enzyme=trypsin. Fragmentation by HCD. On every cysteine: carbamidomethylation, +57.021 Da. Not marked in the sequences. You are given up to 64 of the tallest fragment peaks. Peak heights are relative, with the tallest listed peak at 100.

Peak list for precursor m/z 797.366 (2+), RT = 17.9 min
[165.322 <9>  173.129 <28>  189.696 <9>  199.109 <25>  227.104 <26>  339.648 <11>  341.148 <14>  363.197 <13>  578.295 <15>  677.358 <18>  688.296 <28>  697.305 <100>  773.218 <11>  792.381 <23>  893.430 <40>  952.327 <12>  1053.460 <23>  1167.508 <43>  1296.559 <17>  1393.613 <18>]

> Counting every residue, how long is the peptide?
It contains 14 residues.

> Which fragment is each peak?
y3 +STR at 363.197; y5 +NT at 578.295; y6 +V at 677.358; y7 +D at 792.381; y8 +T at 893.430; y9 +C at 1053.460; y10 +N at 1167.508; y11 +E at 1296.559; y12 +P at 1393.613; y12^2 at 697.305; y12-H2O^2 at 688.296; a2 at 173.129; PE-CO internal at 199.109; PE internal at 227.104; PEN internal at 341.148

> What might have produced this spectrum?
SIPENCTDVNTSTR
Reliability: secure
Next best: -